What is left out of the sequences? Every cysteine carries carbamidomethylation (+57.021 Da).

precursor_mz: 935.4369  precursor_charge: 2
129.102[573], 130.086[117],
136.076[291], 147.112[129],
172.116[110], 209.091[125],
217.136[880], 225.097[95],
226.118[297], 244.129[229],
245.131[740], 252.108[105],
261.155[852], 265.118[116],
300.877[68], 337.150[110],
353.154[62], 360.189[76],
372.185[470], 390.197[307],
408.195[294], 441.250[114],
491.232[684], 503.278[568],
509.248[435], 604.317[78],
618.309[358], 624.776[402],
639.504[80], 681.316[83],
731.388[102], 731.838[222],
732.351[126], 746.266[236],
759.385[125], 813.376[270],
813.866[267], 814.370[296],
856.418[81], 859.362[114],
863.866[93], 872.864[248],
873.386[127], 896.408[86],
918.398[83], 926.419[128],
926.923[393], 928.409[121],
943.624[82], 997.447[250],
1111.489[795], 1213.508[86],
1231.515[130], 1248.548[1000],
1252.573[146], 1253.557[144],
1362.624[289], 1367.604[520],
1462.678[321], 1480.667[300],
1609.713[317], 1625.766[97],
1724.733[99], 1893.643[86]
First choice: MLYTIHNTYDDIENK
Est. probability: 0.99
Modifications: none; Elemental formula: C82H124N20O28S; Theoretical neutral mass: 1868.8615 Da; Error: -1.2 ppm; Cleavages seen: 12 of 14; Taxon: Homo sapiens; Observed mass: 1868.859 Da; Order taken from the database: M1-L2, Y9-D10
Identified fragments: y1-H2O 129.102, y1-NH3 130.086, immonium Y 136.076, y1 147.112, a2 217.136, y2-NH3 244.129, b2 245.131, internal-HN 252.108, y2 261.155, internal-YT 265.118, internal-HNT 353.154, y3-H2O 372.185, y3 390.197, b3 408.195, b4-H2O 491.232, y4 503.278, b4 509.248, b5-H2O 604.317, y5 618.309, y10++ 624.776, y11++ 681.316, a6 731.388, y12++ 731.838, b6 759.385, y13++ 813.376, y7 896.408, precursor-H2O++ 926.419, precursor-NH3++ 926.923, y8 997.447, y9 1111.489, y10-NH3 1231.515, y10 1248.548, b10 1252.573, b11 1367.604, y12 1462.678, b12 1480.667, b13 1609.713, y13 1625.766

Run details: Sample species: Homo sapiens. Conditions of this sample: strain: K562; treatment: none (nuclear proteome); extract: nuclear extract, FASP digest; method: label-free, SAX fractionation; fraction: SAX pH 4. MS/MS fragmentation: HCD.